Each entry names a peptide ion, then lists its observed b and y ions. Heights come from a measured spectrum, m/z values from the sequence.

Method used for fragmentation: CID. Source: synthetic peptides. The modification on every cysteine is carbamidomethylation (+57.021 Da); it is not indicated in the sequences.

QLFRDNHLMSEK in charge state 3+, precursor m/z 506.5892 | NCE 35
m/z:429.711; I:1000; label:y7^2+,
m/z:638.809; I:949; label:y10^2+,
m/z:494.228; I:731; label:y4,
m/z:686.327; I:563; label:b11^2+,
m/z:607.312; I:473; label:y5,
m/z:660.346; I:419; label:b5,
m/z:695.351; I:354; label:y11^2+,
m/z:456.228; I:235; label:b7^2+,
m/z:372.689; I:143; label:y6^2+,
m/z:487.224; I:119; label:y8^2+,
m/z:621.806; I:94; label:b10^2+,
m/z:363.187; I:93; label:y3,
m/z:578.290; I:84; label:b9^2+,
m/z:565.275; I:83; label:y9^2+,
m/z:858.414; I:71; label:y7,
m/z:774.389; I:63; label:b6,
m/z:512.770; I:61; label:b8^2+,
m/z:276.155; I:61; label:y2,
m/z:744.371; I:58; label:y6,
m/z:147.113; I:55; label:y1,
m/z:242.150; I:43; label:b2,
m/z:304.160; I:39; label:y5^2+,
m/z:545.319; I:24; label:b4,
m/z:389.218; I:21; label:b3,
m/z:911.448; I:18; label:b7,
m/z:273.163; I:17; label:b4^2+,
m/z:973.441; I:7; label:y8,
m/z:1129.542; I:2; label:y9,
m/z:182.097; I:2; label:y3^2+,
m/z:1024.532; I:2; label:b8,
m/z:1242.605; I:1; label:b10

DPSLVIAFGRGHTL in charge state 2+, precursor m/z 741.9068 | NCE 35
m/z:684.393; I:1000; label:y13^2+,
m/z:676.359; I:568; label:b13^2+,
m/z:858.458; I:408; label:y8,
m/z:971.542; I:405; label:y9,
m/z:625.356; I:375; label:b6,
m/z:625.836; I:375; label:b12^2+,
m/z:512.271; I:296; label:b5,
m/z:787.421; I:285; label:y7,
m/z:640.353; I:274; label:y6,
m/z:1070.611; I:214; label:y10,
m/z:696.393; I:191; label:b7,
m/z:583.331; I:124; label:y5,
m/z:1056.584; I:117; label:b10,
m/z:843.461; I:106; label:b8,
m/z:635.867; I:61; label:y12^2+,
m/z:1113.605; I:55; label:b11,
m/z:413.203; I:53; label:b4,
m/z:592.351; I:40; label:y11^2+,
m/z:1250.664; I:40; label:b12,
m/z:427.230; I:40; label:y4,
m/z:300.119; I:40; label:b3,
m/z:900.483; I:39; label:b9,
m/z:557.306; I:18; label:b11^2+,
m/z:370.208; I:18; label:y3,
m/z:535.809; I:15; label:y10^2+,
m/z:486.275; I:15; label:y9^2+,
m/z:1183.695; I:14; label:y11,
m/z:233.150; I:6; label:y2,
m/z:1270.727; I:5; label:y12,
m/z:213.087; I:1; label:b2,
m/z:394.214; I:1; label:y7^2+

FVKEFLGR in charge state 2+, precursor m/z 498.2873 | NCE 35
m/z:375.219; I:1000; label:y6^2+,
m/z:375.239; I:1000; label:b3,
m/z:621.336; I:783; label:y5,
m/z:749.430; I:674; label:y6,
m/z:175.119; I:420; label:y1,
m/z:492.293; I:392; label:y4,
m/z:424.753; I:156; label:y7^2+,
m/z:504.282; I:121; label:b4,
m/z:247.144; I:80; label:b2,
m/z:345.224; I:78; label:y3,
m/z:232.140; I:47; label:y2,
m/z:764.434; I:34; label:b6,
m/z:651.350; I:29; label:b5,
m/z:821.456; I:26; label:b7,
m/z:848.499; I:22; label:y7,
m/z:411.231; I:7; label:b7^2+,
m/z:246.650; I:4; label:y4^2+,
m/z:311.171; I:1; label:y5^2+,
m/z:326.179; I:1; label:b5^2+

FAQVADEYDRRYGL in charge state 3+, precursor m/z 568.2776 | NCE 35
m/z:742.860; I:1000; label:y12^2+,
m/z:629.297; I:845; label:y10^2+,
m/z:678.831; I:670; label:y11^2+,
m/z:778.379; I:347; label:y13^2+,
m/z:347.171; I:139; label:b3,
m/z:219.113; I:121; label:b2,
m/z:593.778; I:112; label:y9^2+,
m/z:536.265; I:90; label:y8^2+,
m/z:446.240; I:69; label:b4,
m/z:779.416; I:44; label:y6,
m/z:471.743; I:42; label:y7^2+,
m/z:761.346; I:40; label:b7,
m/z:332.698; I:37; label:y5^2+,
m/z:664.389; I:24; label:y5,
m/z:517.277; I:22; label:b5,
m/z:632.304; I:16; label:b6,
m/z:786.365; I:5; label:b13^2+,
m/z:508.288; I:4; label:y4,
m/z:1039.437; I:4; label:b9,
m/z:390.212; I:4; label:y6^2+,
m/z:676.323; I:2; label:b11^2+,
m/z:757.855; I:2; label:b12^2+,
m/z:1071.522; I:2; label:y8,
m/z:352.187; I:1; label:y3,
m/z:942.479; I:1; label:y7,
m/z:189.123; I:1; label:y2,
m/z:924.410; I:1; label:b8,
m/z:1351.639; I:1; label:b11

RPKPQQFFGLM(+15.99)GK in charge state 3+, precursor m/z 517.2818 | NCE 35
m/z:668.344; I:1000; label:y6,
m/z:254.161; I:708; label:b2,
m/z:815.412; I:557; label:y7,
m/z:441.751; I:442; label:b7^2+,
m/z:584.795; I:293; label:y10^2+,
m/z:351.170; I:288; label:y3,
m/z:607.367; I:257; label:b5,
m/z:382.256; I:221; label:b3,
m/z:697.368; I:198; label:y12^2+,
m/z:648.842; I:196; label:y11^2+,
m/z:543.796; I:174; label:b9^2+,
m/z:521.275; I:151; label:y5,
m/z:204.134; I:144; label:y2,
m/z:943.471; I:135; label:y8,
m/z:368.217; I:124; label:b6^2+,
m/z:464.254; I:119; label:y4,
m/z:735.426; I:111; label:b6,
m/z:472.239; I:83; label:y8^2+,
m/z:304.187; I:74; label:b5^2+,
m/z:882.494; I:59; label:b7,
m/z:334.675; I:47; label:y6^2+,
m/z:479.309; I:45; label:b4,
m/z:1168.582; I:37; label:y10,
m/z:408.210; I:29; label:y7^2+,
m/z:536.268; I:23; label:y9^2+,
m/z:1029.563; I:22; label:b8,
m/z:1071.529; I:16; label:y9,
m/z:1199.668; I:14; label:b10,
m/z:240.158; I:14; label:b4^2+,
m/z:147.113; I:11; label:y1,
m/z:1086.584; I:11; label:b9,
m/z:1296.677; I:1; label:y11

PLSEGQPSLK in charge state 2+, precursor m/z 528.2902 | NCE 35
m/z:845.436; I:1000; label:y8,
m/z:444.282; I:163; label:y4,
m/z:629.362; I:163; label:y6,
m/z:211.144; I:161; label:b2,
m/z:758.404; I:90; label:y7,
m/z:958.520; I:86; label:y9,
m/z:612.299; I:72; label:b6,
m/z:427.219; I:62; label:b4,
m/z:298.176; I:56; label:b3,
m/z:909.468; I:35; label:b9,
m/z:479.764; I:29; label:y9^2+,
m/z:572.340; I:14; label:y5,
m/z:796.384; I:9; label:b8,
m/z:347.229; I:9; label:y3,
m/z:423.222; I:7; label:y8^2+,
m/z:260.197; I:6; label:y2,
m/z:709.352; I:5; label:b7,
m/z:315.184; I:1; label:y6^2+,
m/z:286.674; I:1; label:y5^2+,
m/z:379.706; I:1; label:y7^2+